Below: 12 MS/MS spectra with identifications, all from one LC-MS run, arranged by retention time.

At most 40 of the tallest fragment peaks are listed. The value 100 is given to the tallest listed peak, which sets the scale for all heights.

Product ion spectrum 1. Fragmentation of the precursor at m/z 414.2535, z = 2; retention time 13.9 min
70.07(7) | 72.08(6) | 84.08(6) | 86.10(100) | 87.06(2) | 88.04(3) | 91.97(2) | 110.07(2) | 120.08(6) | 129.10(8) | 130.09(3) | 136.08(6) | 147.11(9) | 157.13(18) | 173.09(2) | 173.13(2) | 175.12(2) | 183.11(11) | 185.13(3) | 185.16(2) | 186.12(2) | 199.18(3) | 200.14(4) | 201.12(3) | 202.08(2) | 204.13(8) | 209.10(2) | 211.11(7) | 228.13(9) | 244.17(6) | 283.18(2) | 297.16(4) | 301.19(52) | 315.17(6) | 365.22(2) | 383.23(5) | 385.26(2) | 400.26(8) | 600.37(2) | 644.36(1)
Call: LNSIVPGK
Posterior probability: 0.99
Assignments:
- imm P, 70.07
- imm V, 72.08
- imm K-NH3, 84.08
- imm L/I, 86.10
- imm N, 87.06
- y1-H2O, 129.10
- y1-NH3, 130.09
- y1, 147.11
- internal SI-CO, 173.13
- internal SI-H2O, 183.11
- y2-H2O, 186.12
- a2, 200.14
- internal SI, 201.12
- internal NS, 202.08
- y2, 204.13
- b2-NH3, 211.11
- b2, 228.13
- y3-H2O, 283.18
- b3-H2O, 297.16
- y3, 301.19
- b3, 315.17
- y4-NH3, 383.23
- y4, 400.26
- y6, 600.37

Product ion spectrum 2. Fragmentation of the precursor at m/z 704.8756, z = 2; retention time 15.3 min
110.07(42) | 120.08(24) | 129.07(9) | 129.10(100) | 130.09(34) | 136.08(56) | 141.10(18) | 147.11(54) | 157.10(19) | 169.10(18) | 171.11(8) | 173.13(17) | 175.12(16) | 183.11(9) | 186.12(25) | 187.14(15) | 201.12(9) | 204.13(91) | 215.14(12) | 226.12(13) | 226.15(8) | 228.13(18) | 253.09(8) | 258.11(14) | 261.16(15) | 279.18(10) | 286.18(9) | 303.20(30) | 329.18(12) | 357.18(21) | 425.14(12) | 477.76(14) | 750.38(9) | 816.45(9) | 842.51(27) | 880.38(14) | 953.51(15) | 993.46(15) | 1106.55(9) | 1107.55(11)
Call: VGAEVHDGDILVGK
Posterior probability: 0.99
Assignments:
- imm H, 110.07
- internal GA, 129.07
- a2, 129.10
- y1-NH3, 130.09
- y1, 147.11
- b2, 157.10
- y2-H2O, 186.12
- y2, 204.13
- b3, 228.13
- internal HD, 253.09
- internal GAE, 258.11
- y3-NH3, 286.18
- y3, 303.20
- a4, 329.18
- b4, 357.18
- internal HDGD, 425.14
- y8, 816.45
- b9, 880.38
- y9, 953.51
- b10, 993.46
- b11, 1106.55
- b11 M+1, 1107.55

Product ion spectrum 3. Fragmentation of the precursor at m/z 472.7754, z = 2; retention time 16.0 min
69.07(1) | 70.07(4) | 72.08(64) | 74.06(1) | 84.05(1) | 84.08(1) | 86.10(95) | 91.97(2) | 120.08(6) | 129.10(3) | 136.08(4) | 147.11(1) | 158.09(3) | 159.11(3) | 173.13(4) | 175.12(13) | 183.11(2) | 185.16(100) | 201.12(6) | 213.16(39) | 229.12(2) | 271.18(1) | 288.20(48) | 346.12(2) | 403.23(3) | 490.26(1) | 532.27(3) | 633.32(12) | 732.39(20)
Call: VIVTEDLR
Posterior probability: 0.99
Assignments:
- imm V, 72.08
- imm T, 74.06
- imm E-H2O, 84.05
- imm L/I, 86.10
- y1-NH3, 158.09
- internal VT-CO, 173.13
- y1, 175.12
- internal VT-H2O, 183.11
- a2, 185.16
- internal VT, 201.12
- b2, 213.16
- internal DL, 229.12
- y2-NH3, 271.18
- y2, 288.20
- internal TED, 346.12
- y3, 403.23
- y4, 532.27
- y5, 633.32
- y6, 732.39

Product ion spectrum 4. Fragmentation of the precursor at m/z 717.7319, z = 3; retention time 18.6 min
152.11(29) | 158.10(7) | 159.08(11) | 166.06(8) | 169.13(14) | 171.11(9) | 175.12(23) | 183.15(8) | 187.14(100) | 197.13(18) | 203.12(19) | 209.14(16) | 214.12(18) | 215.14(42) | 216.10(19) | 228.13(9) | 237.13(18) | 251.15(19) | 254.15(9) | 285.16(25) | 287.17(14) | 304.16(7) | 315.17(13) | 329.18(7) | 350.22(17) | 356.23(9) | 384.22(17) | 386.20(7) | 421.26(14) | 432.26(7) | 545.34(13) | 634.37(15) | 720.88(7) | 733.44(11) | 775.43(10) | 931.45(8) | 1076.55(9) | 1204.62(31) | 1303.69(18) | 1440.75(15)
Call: LTGGVAVIHVGAATETELKER
Posterior probability: 0.99
Assignments:
- internal TG, 159.08
- internal VA, 171.11
- y1, 175.12
- a2, 187.14
- b2-H2O, 197.13
- internal HV-CO, 209.14
- internal GGV, 214.12
- b2, 215.14
- internal TGG, 216.10
- internal GVA, 228.13
- internal HV, 237.13
- internal IH, 251.15
- b3-H2O, 254.15
- internal GGVA, 285.16
- y2, 304.16
- internal TGGV, 315.17
- b4, 329.18
- internal VIH, 350.22
- internal AVIH, 421.26
- y3, 432.26
- y4, 545.34
- y13²⁺, 720.88
- y6, 775.43
- y9, 1076.55
- y11, 1204.62
- y12, 1303.69
- y13, 1440.75

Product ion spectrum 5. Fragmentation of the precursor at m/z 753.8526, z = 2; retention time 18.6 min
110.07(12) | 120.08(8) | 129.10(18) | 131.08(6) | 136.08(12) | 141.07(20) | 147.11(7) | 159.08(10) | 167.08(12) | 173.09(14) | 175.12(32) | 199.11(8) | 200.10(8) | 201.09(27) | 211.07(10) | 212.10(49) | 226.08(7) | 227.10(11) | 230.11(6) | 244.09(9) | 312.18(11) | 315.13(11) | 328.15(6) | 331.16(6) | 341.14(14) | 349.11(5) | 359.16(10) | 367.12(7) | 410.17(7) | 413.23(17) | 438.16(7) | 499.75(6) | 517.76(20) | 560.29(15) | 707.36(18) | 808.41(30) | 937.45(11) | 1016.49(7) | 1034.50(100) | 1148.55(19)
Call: GTAENPETFFTHR
Posterior probability: 0.99
Assignments:
- imm H, 110.07
- imm F, 120.08
- a2, 131.08
- b2-H2O, 141.07
- b2, 159.08
- internal TA, 173.09
- y1, 175.12
- internal PE-CO, 199.11
- internal AE, 201.09
- b3-H2O, 212.10
- internal EN-H2O, 226.08
- internal PE, 227.10
- b3, 230.11
- internal EN, 244.09
- y2, 312.18
- internal AEN, 315.13
- internal PET, 328.15
- a4, 331.16
- b4-H2O, 341.14
- b4, 359.16
- y3, 413.23
- y8²⁺, 517.76
- y4, 560.29
- y5, 707.36
- y6, 808.41
- y7, 937.45
- y8-H2O, 1016.49
- y8, 1034.50
- y9, 1148.55

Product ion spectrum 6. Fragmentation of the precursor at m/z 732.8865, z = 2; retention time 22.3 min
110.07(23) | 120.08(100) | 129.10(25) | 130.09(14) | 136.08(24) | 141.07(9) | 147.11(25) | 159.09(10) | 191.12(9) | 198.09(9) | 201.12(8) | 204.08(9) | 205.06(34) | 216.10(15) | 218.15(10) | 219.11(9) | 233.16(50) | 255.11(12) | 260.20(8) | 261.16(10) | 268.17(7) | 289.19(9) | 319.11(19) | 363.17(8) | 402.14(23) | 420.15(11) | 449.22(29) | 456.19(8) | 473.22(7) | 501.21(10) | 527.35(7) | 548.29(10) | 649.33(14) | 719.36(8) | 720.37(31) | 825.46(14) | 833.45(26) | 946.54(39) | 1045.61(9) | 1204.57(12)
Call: M[Oxidation]GNTVLLATVC[Carbamidomethyl]AAK
Posterior probability: 0.99
Assignments:
- y1-H2O, 129.10
- y1-NH3, 130.09
- b2-CH4SO, 141.07
- y1, 147.11
- internal NT-H2O, 198.09
- y2-NH3, 201.12
- b2, 205.06
- internal NT, 216.10
- y2, 218.15
- b3-CH4SO, 255.11
- y3, 289.19
- b3, 319.11
- b4-H2O, 402.14
- b4, 420.15
- y4, 449.22
- b5-H2O, 501.21
- y5, 548.29
- y6, 649.33
- y7, 720.37
- y8, 833.45
- y9, 946.54
- y10, 1045.61

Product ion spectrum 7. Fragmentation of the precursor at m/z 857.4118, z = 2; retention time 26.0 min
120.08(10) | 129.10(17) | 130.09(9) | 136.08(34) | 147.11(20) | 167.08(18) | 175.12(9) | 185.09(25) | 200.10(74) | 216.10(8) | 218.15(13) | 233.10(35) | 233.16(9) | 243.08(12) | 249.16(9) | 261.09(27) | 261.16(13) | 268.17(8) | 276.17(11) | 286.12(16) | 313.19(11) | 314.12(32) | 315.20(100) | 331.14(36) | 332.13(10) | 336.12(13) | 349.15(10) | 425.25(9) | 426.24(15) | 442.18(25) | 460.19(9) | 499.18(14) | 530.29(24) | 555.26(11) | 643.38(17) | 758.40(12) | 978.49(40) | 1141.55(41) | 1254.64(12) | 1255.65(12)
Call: EMAQLYGYDISQPAK
Posterior probability: 0.99
Assignments:
- y1-H2O, 129.10
- y1-NH3, 130.09
- imm Y, 136.08
- y1, 147.11
- internal AQ, 200.10
- internal SQ, 216.10
- y2, 218.15
- a2, 233.10
- b2-H2O, 243.08
- b2, 261.09
- internal AQL, 313.19
- b3-H2O, 314.12
- y3, 315.20
- internal MAQ, 331.14
- b3, 332.13
- internal GYD, 336.12
- y4-H2O, 425.25
- y4-NH3, 426.24
- b4-H2O, 442.18
- b4, 460.19
- internal YGYD, 499.18
- y5, 530.29
- b5-H2O, 555.26
- y6, 643.38
- y7, 758.40
- y9, 978.49
- y10, 1141.55
- y11, 1254.64
- y11 M+1, 1255.65

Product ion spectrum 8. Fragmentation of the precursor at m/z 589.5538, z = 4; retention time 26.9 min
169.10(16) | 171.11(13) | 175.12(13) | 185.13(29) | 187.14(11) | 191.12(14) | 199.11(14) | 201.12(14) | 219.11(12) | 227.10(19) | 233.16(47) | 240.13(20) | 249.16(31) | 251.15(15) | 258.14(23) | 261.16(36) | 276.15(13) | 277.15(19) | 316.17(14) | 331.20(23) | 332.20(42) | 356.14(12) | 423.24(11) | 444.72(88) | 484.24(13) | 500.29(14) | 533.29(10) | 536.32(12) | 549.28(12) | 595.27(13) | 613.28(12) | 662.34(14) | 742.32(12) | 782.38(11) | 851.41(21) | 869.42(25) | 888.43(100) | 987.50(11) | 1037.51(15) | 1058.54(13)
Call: VSVHLMDSPAFLAVPEEKEEK
Posterior probability: 0.99
Assignments:
- b2-H2O, 169.10
- internal AV, 171.11
- internal LA, 185.13
- internal AF-CO, 191.12
- internal PE-CO, 199.11
- internal AF, 219.11
- internal PE, 227.10
- internal FL-CO, 233.16
- internal HL, 251.15
- y2-H2O, 258.14
- internal FL, 261.16
- y2, 276.15
- internal PAF, 316.17
- internal AFL, 332.20
- internal PEE, 356.14
- b4, 423.24
- y7²⁺, 444.72
- internal PEEK, 484.24
- internal PAFLA, 500.29
- y4, 533.29
- b5, 536.32
- internal PEEKE, 613.28
- y5, 662.34
- internal PEEKEE, 742.32
- b7, 782.38
- b8-H2O, 851.41
- b8, 869.42
- y7, 888.43
- y8, 987.50
- b10, 1037.51
- y9, 1058.54

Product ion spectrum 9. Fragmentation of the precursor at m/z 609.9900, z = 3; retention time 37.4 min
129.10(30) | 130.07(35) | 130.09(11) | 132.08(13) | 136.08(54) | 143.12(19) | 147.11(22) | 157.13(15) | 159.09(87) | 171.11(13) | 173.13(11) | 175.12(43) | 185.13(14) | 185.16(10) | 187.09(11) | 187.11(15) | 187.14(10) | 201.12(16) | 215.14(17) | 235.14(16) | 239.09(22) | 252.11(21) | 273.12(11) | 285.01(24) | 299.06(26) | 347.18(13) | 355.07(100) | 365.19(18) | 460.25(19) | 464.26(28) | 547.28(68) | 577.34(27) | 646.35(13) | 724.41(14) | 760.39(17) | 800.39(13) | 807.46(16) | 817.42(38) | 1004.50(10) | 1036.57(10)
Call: HNLVLFTWGNVSGIDR
Posterior probability: 0.99
Assignments:
- internal GI-CO, 143.12
- imm W, 159.09
- internal GI, 171.11
- y1, 175.12
- internal VS, 187.11
- b2, 252.11
- y2-NH3, 273.12
- b3-H2O, 347.18
- b3, 365.19
- y4, 460.25
- b4, 464.26
- y5, 547.28
- b5, 577.34
- y6, 646.35
- b6, 724.41
- y7, 760.39
- y8-NH3, 800.39
- b7-H2O, 807.46
- y8, 817.42

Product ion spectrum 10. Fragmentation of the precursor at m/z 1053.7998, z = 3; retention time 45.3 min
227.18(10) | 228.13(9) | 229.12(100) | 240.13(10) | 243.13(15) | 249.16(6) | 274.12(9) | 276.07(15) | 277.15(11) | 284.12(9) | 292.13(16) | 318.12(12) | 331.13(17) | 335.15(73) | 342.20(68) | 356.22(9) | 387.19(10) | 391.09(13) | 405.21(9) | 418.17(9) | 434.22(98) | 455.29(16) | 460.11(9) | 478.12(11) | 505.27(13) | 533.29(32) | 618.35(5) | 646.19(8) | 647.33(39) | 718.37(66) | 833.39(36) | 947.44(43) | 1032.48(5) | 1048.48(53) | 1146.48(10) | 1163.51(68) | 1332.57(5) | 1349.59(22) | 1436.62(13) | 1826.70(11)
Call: VEILYQGSWGTVC[Carbamidomethyl]DDSWDTNDANVVC[Carbamidomethyl]R
Posterior probability: 0.99
Assignments:
- internal IL, 227.18
- b2, 229.12
- internal EI, 243.13
- internal LY-CO, 249.16
- internal SW, 274.12
- internal C[Carbamidomethyl]D, 276.07
- internal LY, 277.15
- internal YQ, 292.13
- y2-NH3, 318.12
- y2, 335.15
- b3, 342.20
- internal EIL, 356.22
- internal C[Carbamidomethyl]DD, 391.09
- internal LYQ, 405.21
- internal GTVC[Carbamidomethyl], 418.17
- y3, 434.22
- b4, 455.29
- internal C[Carbamidomethyl]DDS, 478.12
- y4, 533.29
- b5, 618.35
- y5, 647.33
- y6, 718.37
- y7, 833.39
- y8, 947.44
- y9, 1048.48
- y10-NH3, 1146.48
- y10, 1163.51
- y11-NH3, 1332.57
- y11, 1349.59
- y12, 1436.62
- y15, 1826.70

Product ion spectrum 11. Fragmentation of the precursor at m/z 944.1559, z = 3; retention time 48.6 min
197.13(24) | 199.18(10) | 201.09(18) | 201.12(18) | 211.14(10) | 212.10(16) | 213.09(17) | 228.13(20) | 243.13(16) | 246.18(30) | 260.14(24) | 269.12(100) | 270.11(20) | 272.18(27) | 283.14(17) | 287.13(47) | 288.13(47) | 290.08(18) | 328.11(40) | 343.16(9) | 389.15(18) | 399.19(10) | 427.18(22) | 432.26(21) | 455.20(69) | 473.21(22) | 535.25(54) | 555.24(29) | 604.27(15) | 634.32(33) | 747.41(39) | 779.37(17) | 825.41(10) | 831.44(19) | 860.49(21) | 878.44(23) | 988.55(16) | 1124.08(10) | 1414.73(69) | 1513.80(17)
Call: NATWIAEQAGFKVPDDVQILVC[Carbamidomethyl]EVK
Posterior probability: 0.90
Assignments:
- internal VP, 197.13
- internal AE, 201.09
- internal PD, 213.09
- internal VQ, 228.13
- y2, 246.18
- internal TW-CO, 260.14
- b3-H2O, 269.12
- b3-NH3, 270.11
- b3, 287.13
- internal TW, 288.13
- internal C[Carbamidomethyl]E, 290.08
- internal PDD, 328.11
- internal DVQ, 343.16
- internal VC[Carbamidomethyl]E, 389.15
- internal VPDD, 427.18
- internal GFKV, 432.26
- b4-H2O, 455.20
- b4, 473.21
- y4, 535.25
- internal PDDVQ, 555.24
- y5, 634.32
- y6, 747.41
- y7, 860.49
- y8, 988.55
- y12, 1414.73

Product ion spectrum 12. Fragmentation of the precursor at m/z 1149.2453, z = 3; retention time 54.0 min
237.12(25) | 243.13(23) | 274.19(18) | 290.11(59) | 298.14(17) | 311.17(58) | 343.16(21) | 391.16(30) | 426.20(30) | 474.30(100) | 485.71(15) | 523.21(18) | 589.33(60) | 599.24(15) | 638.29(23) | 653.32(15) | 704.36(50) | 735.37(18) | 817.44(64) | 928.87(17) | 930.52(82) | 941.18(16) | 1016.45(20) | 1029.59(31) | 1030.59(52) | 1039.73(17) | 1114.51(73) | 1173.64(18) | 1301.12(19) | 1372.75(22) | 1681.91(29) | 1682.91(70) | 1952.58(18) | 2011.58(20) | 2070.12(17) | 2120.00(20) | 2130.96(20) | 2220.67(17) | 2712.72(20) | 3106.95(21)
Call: NDLASHVYDVTYGSIEPNVDNLVIIDDSIVR
Posterior probability: 0.90
Assignments:
- internal IE, 243.13
- y2, 274.19
- internal PNV, 311.17
- b3, 343.16
- internal PNVD, 426.20
- y4, 474.30
- y5, 589.33
- b6, 638.29
- internal PNVDNL, 653.32
- y6, 704.36
- y7, 817.44
- y8, 930.52
- y9, 1029.59
- b10, 1114.51
- y15, 1681.91

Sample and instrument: enzyme=trypsin. Mass spectrometer: Q Exactive. Fragmentation method: HCD.